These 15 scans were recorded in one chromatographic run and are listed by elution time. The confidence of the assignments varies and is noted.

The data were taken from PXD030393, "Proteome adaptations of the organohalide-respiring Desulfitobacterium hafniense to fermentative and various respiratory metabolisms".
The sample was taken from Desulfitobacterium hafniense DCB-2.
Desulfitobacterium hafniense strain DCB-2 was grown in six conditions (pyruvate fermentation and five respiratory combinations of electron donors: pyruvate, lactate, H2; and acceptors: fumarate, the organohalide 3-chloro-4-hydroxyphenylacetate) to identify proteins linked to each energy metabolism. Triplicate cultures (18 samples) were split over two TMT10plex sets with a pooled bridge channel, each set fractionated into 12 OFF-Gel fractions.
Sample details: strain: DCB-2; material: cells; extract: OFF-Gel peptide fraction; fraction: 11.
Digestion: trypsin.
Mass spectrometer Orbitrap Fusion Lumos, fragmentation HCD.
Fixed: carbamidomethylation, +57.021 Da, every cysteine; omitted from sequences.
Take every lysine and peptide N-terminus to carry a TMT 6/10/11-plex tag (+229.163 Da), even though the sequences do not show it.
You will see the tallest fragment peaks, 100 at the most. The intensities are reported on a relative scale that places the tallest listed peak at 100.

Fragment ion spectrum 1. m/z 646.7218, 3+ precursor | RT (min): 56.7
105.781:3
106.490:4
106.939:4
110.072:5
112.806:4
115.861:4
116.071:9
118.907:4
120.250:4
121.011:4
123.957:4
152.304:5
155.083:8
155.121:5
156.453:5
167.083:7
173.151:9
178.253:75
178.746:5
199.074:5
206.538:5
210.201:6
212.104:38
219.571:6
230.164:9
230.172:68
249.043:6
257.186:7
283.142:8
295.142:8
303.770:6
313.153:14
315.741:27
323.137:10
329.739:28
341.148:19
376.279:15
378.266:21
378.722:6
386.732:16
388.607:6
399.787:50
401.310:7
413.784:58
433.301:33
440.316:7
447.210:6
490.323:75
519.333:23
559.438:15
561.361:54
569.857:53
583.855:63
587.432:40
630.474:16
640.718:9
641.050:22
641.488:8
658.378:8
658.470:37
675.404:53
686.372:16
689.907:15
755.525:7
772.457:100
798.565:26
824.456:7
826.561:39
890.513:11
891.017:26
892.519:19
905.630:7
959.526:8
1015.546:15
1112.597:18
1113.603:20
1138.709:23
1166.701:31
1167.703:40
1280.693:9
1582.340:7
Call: KAPAPGGEPNAGGK [near certain]
What each peak is: y1 (376.279), y2 (433.301), y3 (490.323), y4 (561.361), y5 (675.404), y6 (772.457), y6++ (386.732), y9 (1015.546), y10 (1112.597), y12 (1280.693), b1 (587.432), b2 (658.470), b2++ (329.739), b3 (755.525), b3++ (378.266), b4 (826.561), b4++ (413.784), b7++ (519.333), b8 (1166.701), b8++ (583.855), y5-NH3 (658.378), a1 (559.438), a2 (630.474), a4 (798.565), a8 (1138.709), precursor-H2O+++ (640.718), precursor-NH3+++ (641.050), internal-PG (155.083), internal-PN (212.104), internal-PNA (283.142), internal-EPN-H2O (323.137), internal-EPN (341.148), tag ion (230.172), y10 13C (1113.603), b8 13C (1167.703)

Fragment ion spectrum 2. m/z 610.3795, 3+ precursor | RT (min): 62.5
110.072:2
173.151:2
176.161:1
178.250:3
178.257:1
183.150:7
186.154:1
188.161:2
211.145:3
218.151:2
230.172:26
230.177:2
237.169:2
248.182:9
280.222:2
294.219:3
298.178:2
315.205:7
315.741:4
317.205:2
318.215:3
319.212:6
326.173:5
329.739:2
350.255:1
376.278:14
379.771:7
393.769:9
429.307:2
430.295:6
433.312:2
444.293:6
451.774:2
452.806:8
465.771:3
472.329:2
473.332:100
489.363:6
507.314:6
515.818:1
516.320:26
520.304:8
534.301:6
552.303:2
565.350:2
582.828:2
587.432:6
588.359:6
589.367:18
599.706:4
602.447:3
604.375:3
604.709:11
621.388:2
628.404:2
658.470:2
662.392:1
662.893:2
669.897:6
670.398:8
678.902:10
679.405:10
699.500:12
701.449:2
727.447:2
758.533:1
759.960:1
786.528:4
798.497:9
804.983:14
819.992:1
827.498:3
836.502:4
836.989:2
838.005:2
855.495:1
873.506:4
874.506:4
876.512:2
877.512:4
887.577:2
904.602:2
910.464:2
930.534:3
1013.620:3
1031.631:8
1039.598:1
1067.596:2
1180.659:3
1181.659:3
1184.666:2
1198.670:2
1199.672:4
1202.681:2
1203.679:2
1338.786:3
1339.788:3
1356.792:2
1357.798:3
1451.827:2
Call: none found

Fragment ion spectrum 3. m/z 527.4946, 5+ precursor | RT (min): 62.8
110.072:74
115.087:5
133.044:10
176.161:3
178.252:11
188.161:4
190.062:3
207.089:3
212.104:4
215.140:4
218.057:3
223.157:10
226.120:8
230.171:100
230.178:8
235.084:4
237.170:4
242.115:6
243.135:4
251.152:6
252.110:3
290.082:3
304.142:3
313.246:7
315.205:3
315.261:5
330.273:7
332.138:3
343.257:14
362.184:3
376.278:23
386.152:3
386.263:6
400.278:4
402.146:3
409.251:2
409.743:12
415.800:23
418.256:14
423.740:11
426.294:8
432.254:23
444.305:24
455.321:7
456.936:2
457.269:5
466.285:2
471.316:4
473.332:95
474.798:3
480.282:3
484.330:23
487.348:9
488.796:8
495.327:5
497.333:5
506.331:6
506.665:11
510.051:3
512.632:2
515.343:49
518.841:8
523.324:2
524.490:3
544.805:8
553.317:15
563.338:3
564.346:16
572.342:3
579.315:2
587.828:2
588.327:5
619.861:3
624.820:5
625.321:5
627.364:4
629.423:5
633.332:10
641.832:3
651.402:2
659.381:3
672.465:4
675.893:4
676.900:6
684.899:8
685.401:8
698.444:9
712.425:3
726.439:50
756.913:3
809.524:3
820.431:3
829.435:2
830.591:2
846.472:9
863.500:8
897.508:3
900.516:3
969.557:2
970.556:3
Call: LTAPNHIECP[Oxidation]QCHKPK [likely]
What each peak is: y1 (376.278), y2 (473.332), y2++ (237.170), y3 (830.591), y3++ (415.800), y4++ (484.330), y5++ (564.346), y7++ (684.899), y7+++ (456.936), y9++ (829.435), b1 (343.257), b2 (444.305), b3 (515.343), b5 (726.439), b6 (863.500), b6++ (432.254), b7++ (488.796), b8++ (553.317), b9++ (633.332), y2-H2O (455.321), y6-NH3++ (619.861), y9-H2O++ (820.431), b2-H2O (426.294), b3-H2O (497.333), b6-NH3 (846.472), b6-NH3++ (423.740), b7-NH3++ (480.282), b8-NH3++ (544.805), b9-NH3++ (624.820), a1 (315.261), a3 (487.348), a5 (698.444), internal-PN (212.104), internal-IE-CO (215.140), internal-HI-CO (223.157), internal-P[Oxidation]Q (242.115), internal-IE (243.135), internal-HI (251.152), internal-NH (252.110), internal-EC (290.082), internal-CP[Oxidation]Q (402.146), internal-HK (495.327), imm. H (110.072), imm. C(cam) (133.044), tag ion (230.171), b9-NH3++ 13C (625.321), y7++ 13C (685.401)

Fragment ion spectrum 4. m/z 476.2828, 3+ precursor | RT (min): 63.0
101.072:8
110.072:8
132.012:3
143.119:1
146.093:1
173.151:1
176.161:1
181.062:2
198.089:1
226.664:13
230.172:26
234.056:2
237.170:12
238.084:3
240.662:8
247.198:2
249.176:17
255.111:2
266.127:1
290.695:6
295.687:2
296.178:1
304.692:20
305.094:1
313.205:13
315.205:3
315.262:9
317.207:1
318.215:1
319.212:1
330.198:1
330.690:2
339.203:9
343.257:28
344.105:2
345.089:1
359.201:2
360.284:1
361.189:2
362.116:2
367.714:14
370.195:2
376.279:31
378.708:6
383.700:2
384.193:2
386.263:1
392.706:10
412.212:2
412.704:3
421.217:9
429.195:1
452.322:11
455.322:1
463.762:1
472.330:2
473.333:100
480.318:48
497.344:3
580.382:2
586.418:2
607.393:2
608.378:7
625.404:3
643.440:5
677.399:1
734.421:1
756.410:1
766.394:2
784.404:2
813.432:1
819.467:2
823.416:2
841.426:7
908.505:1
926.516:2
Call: none found

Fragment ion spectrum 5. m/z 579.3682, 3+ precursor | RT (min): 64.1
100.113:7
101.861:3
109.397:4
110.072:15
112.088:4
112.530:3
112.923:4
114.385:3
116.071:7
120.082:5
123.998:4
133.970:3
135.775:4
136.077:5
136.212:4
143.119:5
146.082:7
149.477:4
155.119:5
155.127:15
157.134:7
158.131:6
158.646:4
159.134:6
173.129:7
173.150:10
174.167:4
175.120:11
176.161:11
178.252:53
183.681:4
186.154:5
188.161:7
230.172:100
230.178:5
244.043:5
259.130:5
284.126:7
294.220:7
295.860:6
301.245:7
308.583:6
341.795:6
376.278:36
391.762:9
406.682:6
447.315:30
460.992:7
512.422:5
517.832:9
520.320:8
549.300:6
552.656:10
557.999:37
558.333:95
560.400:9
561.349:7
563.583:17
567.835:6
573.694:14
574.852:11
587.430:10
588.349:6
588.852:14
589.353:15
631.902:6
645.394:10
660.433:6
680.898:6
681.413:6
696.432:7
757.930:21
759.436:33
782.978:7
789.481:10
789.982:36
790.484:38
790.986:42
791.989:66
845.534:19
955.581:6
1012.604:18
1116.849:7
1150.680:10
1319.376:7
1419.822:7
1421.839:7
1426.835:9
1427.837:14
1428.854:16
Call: KHGLEH[Oxidation]LAK [toss-up]
What each peak is: y1 (376.278), y2 (447.315), y3 (560.400), y6 (955.581), y7 (1012.604), b1 (587.430), b1++ (294.220), b6++ (588.852), b7++ (645.394), y4-NH3 (696.432), precursor-NH3+++ (573.694), imm. H (110.072), tag ion (230.172), b6++ 13C (589.353)

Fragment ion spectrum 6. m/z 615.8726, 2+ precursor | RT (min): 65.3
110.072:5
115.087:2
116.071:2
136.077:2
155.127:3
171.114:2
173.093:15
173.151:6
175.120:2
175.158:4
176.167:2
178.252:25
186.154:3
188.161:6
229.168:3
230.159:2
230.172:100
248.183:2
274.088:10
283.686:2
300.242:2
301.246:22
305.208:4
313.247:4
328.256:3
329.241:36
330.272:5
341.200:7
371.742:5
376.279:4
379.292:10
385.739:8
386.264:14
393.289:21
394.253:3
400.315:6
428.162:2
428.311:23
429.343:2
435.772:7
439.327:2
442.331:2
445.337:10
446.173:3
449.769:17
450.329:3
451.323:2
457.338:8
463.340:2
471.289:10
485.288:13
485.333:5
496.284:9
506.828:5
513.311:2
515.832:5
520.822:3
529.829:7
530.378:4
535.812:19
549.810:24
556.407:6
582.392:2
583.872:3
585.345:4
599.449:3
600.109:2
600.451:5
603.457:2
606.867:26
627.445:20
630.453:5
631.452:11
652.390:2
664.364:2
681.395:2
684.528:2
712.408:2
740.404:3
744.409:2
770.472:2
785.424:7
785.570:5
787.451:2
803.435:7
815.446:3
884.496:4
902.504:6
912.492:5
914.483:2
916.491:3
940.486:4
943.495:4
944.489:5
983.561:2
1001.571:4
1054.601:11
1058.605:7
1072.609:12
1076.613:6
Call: VVKP[Oxidation]CPG [long shot]
What each peak is: y2 (173.093), y4 (446.173), y5 (803.435), y6 (902.504), b1 (329.241), b2 (428.311), b3 (785.570), b5++ (529.829), y4-H2O (428.162), b5-H2O++ (520.822), a1 (301.246), a2 (400.315), precursor-H2O++ (606.867), tag ion (230.172)

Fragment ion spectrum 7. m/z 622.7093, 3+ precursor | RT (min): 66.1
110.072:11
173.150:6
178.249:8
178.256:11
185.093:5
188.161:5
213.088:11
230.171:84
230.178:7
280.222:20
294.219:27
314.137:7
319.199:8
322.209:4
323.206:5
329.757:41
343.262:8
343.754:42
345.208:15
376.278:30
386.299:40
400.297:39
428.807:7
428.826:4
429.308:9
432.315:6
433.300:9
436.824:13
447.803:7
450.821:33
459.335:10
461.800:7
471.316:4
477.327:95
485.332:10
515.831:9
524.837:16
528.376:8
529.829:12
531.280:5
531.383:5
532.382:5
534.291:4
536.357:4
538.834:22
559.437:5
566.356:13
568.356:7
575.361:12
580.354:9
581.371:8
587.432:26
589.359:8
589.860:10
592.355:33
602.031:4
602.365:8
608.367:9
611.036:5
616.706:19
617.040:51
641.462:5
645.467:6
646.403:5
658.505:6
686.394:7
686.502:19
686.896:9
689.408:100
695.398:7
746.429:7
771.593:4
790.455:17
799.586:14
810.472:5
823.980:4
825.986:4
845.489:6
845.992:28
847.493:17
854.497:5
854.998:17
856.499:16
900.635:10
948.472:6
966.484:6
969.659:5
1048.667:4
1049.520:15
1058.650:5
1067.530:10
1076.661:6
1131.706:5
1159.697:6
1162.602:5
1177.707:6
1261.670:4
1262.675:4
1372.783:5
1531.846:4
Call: not identified

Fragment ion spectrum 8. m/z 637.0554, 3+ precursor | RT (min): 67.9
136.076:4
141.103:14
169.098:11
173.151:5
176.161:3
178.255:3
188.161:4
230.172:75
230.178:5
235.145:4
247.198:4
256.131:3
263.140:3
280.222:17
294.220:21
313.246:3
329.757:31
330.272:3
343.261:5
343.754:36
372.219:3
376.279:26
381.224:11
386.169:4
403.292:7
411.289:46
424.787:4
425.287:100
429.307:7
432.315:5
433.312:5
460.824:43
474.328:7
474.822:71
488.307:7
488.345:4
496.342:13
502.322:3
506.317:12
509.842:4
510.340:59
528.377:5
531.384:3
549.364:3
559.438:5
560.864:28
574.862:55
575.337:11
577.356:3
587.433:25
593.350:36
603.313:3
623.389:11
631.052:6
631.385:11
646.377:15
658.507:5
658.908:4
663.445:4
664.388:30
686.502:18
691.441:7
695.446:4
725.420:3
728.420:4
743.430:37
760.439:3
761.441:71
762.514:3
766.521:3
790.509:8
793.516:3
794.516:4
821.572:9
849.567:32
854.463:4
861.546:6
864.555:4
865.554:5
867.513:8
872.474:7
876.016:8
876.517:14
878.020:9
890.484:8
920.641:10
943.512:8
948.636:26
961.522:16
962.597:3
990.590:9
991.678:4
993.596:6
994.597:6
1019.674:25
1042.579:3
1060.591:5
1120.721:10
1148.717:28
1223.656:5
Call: no reliable match

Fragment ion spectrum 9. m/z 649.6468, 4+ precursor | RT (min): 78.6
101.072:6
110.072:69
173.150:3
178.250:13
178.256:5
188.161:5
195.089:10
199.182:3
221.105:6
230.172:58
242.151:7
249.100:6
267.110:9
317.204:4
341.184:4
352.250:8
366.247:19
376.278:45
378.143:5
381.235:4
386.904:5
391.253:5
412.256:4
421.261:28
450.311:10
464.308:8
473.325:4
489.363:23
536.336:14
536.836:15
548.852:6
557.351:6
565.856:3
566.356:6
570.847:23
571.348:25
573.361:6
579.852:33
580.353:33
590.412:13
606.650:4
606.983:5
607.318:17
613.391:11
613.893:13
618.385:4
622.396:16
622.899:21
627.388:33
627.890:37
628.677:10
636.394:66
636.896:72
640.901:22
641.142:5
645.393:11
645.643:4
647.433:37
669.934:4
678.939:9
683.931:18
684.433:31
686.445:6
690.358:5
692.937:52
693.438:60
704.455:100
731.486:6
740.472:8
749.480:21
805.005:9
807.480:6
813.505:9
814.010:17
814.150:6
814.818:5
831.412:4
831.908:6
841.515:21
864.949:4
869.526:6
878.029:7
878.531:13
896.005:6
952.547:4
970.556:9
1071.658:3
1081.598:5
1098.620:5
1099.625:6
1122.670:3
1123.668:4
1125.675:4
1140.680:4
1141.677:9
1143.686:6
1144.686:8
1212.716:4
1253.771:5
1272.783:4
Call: SGKP[Oxidation]VQSLIIQEHGGTLK [toss-up]
What each peak is: y1 (376.278), y2 (489.363), y3 (590.412), y4 (647.433), y5 (704.455), y6 (841.515), y6++ (421.261), y7 (970.556), y8 (1098.620), b1 (317.204), b3 (731.486), b3++ (366.247), b6 (1071.658), b6++ (536.336), b7++ (579.852), b8++ (636.394), b9++ (692.937), b10++ (749.480), b11++ (813.505), b12++ (878.029), y5-H2O (686.445), y6-H2O++ (412.256), y7-H2O (952.547), y8-NH3 (1081.598), b7-H2O (1140.680), b7-NH3 (1141.677), b7-H2O++ (570.847), b8-H2O (1253.771), b8-H2O++ (627.388), b9-H2O++ (683.931), b10-H2O++ (740.472), precursor-NH3++++ (645.393), internal-HG (195.089), internal-IQ (242.151), internal-EH-H2O (249.100), internal-EH (267.110), internal-P[Oxidation]VQ (341.184), imm. Q (101.072), imm. H (110.072), tag ion (230.172), b6++ 13C (536.836), b7-H2O++ 13C (571.348), b7++ 13C (580.353), b8-H2O++ 13C (627.890), b8++ 13C (636.896), precursor-NH3++++ 13C (645.643), b9++ 13C (693.438), b11++ 13C (814.010), b12++ 13C (878.531), y8 13C (1099.625)

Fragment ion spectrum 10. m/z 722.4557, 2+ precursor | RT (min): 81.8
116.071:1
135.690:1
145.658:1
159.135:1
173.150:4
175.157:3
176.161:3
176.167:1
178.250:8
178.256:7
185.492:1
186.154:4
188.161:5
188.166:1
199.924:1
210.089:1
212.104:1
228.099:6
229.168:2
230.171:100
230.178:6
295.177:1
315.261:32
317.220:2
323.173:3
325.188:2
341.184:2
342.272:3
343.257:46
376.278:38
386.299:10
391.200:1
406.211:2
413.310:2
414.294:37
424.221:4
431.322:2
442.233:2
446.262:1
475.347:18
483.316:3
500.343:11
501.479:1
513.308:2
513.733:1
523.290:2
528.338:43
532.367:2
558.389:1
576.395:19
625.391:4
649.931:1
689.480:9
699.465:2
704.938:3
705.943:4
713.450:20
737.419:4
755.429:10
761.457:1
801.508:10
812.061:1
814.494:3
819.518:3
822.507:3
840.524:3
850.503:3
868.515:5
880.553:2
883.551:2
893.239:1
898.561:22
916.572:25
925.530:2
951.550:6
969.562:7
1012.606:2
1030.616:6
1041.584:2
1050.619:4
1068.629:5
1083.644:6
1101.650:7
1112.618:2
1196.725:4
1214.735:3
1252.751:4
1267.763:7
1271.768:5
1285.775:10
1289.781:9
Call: unassigned

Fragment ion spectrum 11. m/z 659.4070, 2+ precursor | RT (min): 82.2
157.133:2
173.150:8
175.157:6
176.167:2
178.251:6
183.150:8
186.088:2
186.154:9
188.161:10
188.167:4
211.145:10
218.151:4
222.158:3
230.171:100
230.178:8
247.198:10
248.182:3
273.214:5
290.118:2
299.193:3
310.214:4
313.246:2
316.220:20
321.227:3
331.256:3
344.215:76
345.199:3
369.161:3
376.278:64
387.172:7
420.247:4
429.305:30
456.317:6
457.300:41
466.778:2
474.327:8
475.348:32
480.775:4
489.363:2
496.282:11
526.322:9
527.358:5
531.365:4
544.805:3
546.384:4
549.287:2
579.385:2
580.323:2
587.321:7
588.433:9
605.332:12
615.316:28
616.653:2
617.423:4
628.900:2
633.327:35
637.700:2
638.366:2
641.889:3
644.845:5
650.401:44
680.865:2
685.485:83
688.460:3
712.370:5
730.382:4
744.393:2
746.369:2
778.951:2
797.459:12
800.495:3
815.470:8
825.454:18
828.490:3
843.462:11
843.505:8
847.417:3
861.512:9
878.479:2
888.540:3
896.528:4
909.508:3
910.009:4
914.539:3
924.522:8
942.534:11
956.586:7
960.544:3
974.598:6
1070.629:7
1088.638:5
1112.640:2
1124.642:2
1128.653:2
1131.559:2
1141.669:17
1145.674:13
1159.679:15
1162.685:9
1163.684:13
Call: unassigned

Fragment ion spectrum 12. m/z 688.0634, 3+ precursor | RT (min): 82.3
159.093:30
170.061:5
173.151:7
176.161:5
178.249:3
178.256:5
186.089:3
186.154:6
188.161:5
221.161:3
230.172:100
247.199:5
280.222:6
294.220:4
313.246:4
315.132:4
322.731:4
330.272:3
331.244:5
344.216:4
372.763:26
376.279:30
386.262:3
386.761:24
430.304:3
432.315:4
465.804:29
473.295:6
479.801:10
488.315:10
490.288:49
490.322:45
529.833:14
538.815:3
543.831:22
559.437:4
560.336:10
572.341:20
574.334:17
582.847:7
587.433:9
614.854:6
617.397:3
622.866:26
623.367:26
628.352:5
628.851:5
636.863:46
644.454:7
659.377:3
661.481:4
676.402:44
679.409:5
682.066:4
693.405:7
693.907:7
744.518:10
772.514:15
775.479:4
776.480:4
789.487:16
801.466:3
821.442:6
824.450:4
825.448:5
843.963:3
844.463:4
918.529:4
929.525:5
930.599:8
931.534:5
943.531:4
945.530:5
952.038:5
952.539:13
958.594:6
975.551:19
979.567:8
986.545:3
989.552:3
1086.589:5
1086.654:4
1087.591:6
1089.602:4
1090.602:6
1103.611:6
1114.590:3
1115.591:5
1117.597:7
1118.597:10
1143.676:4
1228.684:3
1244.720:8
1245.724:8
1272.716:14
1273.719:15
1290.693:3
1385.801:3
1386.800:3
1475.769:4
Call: KGQWQGEIWNK isolated at M+1 [very likely]
What each peak is: y1 (376.279), y2 (490.322), y3 (676.402), y4 (789.487), y5 (918.529), y6 (975.551), y7 (1103.611), b1 (587.433), b1++ (294.220), b2 (644.454), b2++ (322.731), b3 (772.514), b3++ (386.761), b4 (958.594), b4++ (479.801), b5 (1086.654), b5++ (543.831), b6 (1143.676), b6++ (572.341), b7 (1272.716), b7++ (636.863), b8 (1385.801), b8++ (693.405), y2-NH3 (473.295), y3-NH3 (659.377), y7-NH3 (1086.589), b7-NH3++ (628.352), a1 (559.437), a3 (744.518), a4 (930.599), a7 (1244.720), precursor-NH3+++ (682.066), internal-GQ (186.089), internal-QGE (315.132), imm. W (159.093), tag ion (230.172), b7-NH3++ 13C (628.851), b8++ 13C (693.907), y7-NH3 13C (1087.591), a7 13C (1245.724), b7 13C (1273.719), b8 13C (1386.800)

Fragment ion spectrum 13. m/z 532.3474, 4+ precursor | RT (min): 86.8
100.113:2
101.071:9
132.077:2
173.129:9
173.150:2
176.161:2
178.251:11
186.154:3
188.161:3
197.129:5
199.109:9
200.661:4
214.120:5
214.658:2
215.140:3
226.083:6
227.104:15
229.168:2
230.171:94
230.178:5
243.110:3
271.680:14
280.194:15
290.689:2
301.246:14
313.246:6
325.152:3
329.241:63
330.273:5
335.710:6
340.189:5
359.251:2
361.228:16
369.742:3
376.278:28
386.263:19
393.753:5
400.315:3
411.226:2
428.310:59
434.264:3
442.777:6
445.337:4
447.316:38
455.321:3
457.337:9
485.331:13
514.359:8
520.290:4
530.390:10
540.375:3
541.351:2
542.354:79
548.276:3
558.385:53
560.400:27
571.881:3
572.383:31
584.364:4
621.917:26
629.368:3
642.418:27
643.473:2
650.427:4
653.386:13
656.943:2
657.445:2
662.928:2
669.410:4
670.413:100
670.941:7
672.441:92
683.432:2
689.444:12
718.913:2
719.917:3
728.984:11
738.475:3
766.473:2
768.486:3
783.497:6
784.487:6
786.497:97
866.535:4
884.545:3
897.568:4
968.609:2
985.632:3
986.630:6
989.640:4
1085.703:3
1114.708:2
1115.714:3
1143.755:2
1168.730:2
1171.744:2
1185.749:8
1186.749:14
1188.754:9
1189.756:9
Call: VVNQITVKPEIAK [near certain]
What each peak is: y1 (376.278), y2 (447.316), y3 (560.400), y4 (689.444), y5 (786.497), y5++ (393.753), y6 (1143.755), y6++ (572.383), y7++ (621.917), y8++ (672.441), y9++ (728.984), b1 (329.241), b2 (428.310), b3 (542.354), b4 (670.413), b5 (783.497), b6 (884.545), b8++ (670.941), y1-NH3 (359.251), y5-H2O (768.486), b4-NH3 (653.386), b5-NH3 (766.473), b6-H2O (866.535), a1 (301.246), a2 (400.315), a3 (514.359), a4 (642.418), internal-IT-H2O (197.129), internal-PE-CO (199.109), internal-VN (214.120), internal-IT (215.140), internal-PE (227.104), internal-NQ (243.110), internal-PEI (340.189), internal-PEIA (411.226), internal-KP (455.321), internal-VK (457.337), internal-TVK-H2O (540.375), internal-TVK (558.385), internal-KPE (584.364), internal-VKPE (683.432), imm. Q (101.071), tag ion (230.171)

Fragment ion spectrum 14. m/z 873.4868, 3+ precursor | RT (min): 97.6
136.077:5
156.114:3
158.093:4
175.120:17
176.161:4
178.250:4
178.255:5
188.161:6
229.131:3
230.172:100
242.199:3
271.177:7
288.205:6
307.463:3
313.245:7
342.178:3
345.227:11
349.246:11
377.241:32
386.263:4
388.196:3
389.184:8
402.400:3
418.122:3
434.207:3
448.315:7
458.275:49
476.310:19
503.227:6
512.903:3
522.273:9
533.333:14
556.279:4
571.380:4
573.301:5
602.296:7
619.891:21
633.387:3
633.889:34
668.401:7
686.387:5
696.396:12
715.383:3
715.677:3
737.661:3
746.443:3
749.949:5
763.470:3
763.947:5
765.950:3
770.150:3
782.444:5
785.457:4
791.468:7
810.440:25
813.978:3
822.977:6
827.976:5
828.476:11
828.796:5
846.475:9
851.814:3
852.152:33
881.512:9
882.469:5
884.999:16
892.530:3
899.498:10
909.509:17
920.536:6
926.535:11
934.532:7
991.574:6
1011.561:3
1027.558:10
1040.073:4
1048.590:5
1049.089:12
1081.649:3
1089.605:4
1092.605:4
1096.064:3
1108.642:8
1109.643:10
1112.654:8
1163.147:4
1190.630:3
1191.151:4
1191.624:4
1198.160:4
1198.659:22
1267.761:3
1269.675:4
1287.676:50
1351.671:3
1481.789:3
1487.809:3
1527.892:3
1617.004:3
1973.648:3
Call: FVGYNVKPYQNVIDSM[Oxidation]LR isolated at M+1 [near certain]
What each peak is: y1 (175.120), y2 (288.205), y4 (522.273), y11 (1351.671), b1 (377.241), b2 (476.310), b3 (533.333), b4 (696.396), b5 (810.440), b6 (909.509), b7++ (633.889), b9++ (763.947), b10++ (827.976), b11++ (884.999), b12++ (934.532), b14++ (1048.590), y1-NH3 (158.093), y2-NH3 (271.177), y4-CH4SO (458.275), y5-CH4SO (573.301), y6-CH4SO (686.387), y7-CH4SO (785.457), y8-CH4SO (899.498), y9-CH4SO (1027.558), y10-CH4SO (1190.630), y11-CH4SO (1287.676), b14-NH3++ (1040.073), a1 (349.246), a2 (448.315), a4 (668.401), a5 (782.444), a6 (881.512), precursor-CH4SO+++ (851.814), internal-QNV (342.178), internal-PYQ (389.184), internal-VGYN (434.207), internal-PYQN (503.227), internal-NVK (571.380), internal-PYQNV (602.296), internal-PYQNVI (715.383), internal-KPYQ (746.443), imm. Y (136.077), tag ion (230.172), b10++ 13C (828.476), precursor-CH4SO+++ 13C (852.152), b14++ 13C (1049.089), y10-CH4SO 13C (1191.624)

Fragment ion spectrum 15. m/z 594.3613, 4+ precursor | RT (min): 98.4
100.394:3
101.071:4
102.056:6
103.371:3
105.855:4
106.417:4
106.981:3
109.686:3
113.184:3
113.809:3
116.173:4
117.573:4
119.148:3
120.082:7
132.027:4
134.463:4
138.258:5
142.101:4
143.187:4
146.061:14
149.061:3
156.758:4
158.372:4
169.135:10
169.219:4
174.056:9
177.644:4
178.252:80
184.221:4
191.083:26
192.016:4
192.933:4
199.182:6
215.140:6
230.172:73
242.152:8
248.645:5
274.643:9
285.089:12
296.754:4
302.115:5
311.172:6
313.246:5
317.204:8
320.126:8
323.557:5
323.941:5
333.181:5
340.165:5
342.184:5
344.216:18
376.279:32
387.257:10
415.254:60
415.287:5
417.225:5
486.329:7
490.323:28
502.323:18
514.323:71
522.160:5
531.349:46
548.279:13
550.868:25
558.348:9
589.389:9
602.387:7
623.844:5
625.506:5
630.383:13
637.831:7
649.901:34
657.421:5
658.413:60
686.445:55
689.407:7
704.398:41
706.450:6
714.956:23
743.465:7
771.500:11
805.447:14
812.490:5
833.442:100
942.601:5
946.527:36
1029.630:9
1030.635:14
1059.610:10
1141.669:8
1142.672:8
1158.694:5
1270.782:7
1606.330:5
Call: NAVW[Trp->Kynurenin]ELLQSGKPVNK [very likely]
What each peak is: y1 (376.279), y2 (490.323), y3 (589.389), y4 (686.445), y6++ (550.868), y8++ (658.413), y9++ (714.956), y10++ (771.500), b1 (344.216), b2 (415.254), b3 (514.323), b4 (704.398), b5 (833.442), b6 (946.527), b7 (1059.610), y8-NH3++ (649.901), y9-NH3++ (706.450), a2 (387.257), a3 (486.329), a5 (805.447), internal-LQ (242.152), internal-W[Trp->Kynurenin]E-H2O (302.115), internal-PVN (311.172), internal-W[Trp->Kynurenin]E (320.126), internal-GK (415.287), internal-SGK (502.323), internal-QSGK (630.383), imm. Q (101.071), imm. E (102.056), tag ion (230.172)